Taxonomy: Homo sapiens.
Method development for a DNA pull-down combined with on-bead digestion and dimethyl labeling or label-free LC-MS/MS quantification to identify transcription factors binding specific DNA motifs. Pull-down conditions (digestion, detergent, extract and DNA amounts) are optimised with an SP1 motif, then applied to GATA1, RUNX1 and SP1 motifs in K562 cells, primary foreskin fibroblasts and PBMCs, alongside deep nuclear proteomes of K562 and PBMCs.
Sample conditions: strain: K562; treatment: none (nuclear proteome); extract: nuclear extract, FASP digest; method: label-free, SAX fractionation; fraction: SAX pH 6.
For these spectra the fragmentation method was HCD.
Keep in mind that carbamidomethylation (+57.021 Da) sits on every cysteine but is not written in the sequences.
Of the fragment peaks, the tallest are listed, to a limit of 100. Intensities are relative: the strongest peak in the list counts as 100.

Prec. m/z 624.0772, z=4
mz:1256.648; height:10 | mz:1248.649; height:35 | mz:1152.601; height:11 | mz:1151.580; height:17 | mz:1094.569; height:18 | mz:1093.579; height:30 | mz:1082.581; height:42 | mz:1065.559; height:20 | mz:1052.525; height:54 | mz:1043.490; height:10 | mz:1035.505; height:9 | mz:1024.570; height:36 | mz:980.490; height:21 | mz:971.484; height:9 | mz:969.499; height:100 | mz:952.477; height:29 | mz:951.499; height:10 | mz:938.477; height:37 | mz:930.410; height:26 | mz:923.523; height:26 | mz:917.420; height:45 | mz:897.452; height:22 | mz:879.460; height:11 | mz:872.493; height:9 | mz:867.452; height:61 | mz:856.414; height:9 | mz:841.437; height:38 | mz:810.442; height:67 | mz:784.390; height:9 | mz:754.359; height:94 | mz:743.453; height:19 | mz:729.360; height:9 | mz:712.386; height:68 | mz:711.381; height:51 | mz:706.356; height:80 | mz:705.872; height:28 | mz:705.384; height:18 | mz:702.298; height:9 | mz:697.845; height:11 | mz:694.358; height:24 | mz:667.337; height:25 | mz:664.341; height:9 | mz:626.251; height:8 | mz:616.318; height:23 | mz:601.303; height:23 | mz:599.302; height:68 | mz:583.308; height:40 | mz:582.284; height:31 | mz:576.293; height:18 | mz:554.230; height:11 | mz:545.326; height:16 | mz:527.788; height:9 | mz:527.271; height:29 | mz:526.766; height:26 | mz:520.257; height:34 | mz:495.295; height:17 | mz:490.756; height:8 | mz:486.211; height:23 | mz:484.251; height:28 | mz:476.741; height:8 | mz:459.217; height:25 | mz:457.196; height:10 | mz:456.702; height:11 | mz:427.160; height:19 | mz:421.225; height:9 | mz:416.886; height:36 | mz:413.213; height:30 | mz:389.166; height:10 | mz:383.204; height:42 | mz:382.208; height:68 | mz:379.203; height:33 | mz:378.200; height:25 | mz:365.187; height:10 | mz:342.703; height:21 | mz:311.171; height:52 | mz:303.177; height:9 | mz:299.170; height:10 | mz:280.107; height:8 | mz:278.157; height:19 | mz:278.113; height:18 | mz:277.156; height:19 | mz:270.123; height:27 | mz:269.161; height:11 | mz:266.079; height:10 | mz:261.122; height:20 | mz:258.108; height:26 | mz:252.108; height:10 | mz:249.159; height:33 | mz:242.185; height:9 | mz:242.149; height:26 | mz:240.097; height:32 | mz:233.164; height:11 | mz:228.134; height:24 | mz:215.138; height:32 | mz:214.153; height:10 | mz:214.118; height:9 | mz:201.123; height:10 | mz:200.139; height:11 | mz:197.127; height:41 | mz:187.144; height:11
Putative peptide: LKENNIEQIYPVNAISFHNIH
Posterior probability: 99%
Not ruled out: nothing close
Mods: none; Cleavages seen: 15 of 20; Species: Homo sapiens
Fragment annotation: [(269.161, "y2"), (383.204, "y3"), (520.257, "y4"), (667.337, "y5"), (754.359, "y6"), (867.452, "y7"), (938.477, "y8"), (1052.525, "y9"), (526.766, "y9²⁺"), (1151.580, "y10"), (576.293, "y10²⁺"), (1248.649, "y11"), (416.886, "y11³⁺"), (706.356, "y12²⁺"), (242.185, "b2"), (712.386, "b6"), (841.437, "b7"), (421.225, "b7²⁺"), (969.499, "b8"), (1082.581, "b9"), (1035.505, "y9-NH3"), (616.318, "y11-NH3²⁺"), (697.845, "y12-NH3²⁺"), (582.284, "b5-NH3"), (951.499, "b8-H2O"), (952.477, "b8-NH3"), (476.741, "b8-NH3²⁺"), (1065.559, "b9-NH3"), (299.170, "internal-NAI"), (311.171, "internal-PVN"), (382.208, "internal-PVNA"), (486.211, "internal-SFHN"), (495.295, "internal-PVNAI"), (527.271, "y9²⁺ isotope")]